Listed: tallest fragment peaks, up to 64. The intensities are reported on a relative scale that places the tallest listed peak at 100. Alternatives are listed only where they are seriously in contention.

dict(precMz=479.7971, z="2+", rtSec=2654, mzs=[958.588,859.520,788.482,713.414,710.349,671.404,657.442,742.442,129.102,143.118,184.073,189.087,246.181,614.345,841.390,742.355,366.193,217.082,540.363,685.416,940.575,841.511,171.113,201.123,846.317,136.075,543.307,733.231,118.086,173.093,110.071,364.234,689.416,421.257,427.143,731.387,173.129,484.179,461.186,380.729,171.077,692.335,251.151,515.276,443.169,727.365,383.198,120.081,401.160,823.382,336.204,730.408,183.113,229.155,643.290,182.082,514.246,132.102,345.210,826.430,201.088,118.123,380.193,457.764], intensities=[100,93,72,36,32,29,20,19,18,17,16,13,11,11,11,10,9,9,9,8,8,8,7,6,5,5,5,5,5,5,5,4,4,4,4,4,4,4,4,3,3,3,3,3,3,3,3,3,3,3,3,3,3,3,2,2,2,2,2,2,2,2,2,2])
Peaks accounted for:
- 118.086: y1
- 246.181: y2
- 657.442: y6
- 788.482: y7
- 859.520: y8
- 171.113: b2
- 515.276: b5
- 614.345: b6
- 713.414: b7
- 841.511: b8
- 421.257: b8 2+
- 229.155: y2-NH3
- 143.118: a2
- 685.416: a7
- 958.588: precursor
Assignment: VAMGRVVKV
Assignment confidence: very strong, 99%
Modifications: none
Molecular formula: C42H79N13O10S
Theoretical neutral mass: 957.5794 Da
Error: +0.3 ppm
Share of listed intensity explained: 57%
Bond coverage: 7 of 8
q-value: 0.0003
Protein match: Protein RRP5 homolog (PDCD11, Q14690)
Position in protein: 1232-1240
Protein's organism: Homo sapiens

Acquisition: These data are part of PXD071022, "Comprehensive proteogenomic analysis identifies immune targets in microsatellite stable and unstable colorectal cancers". Sample organism: Homo sapiens. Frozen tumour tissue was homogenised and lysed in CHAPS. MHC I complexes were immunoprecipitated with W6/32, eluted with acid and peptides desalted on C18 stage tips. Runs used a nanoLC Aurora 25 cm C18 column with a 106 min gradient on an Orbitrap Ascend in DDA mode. The sample: material: primary tumor tissue (large intestine); clinical group: colorectal adenocarcinoma; extract: HLA class I peptides (W6/32 immunoprecipitation). No protease was used to prepare these peptides. Measured on Orbitrap Ascend.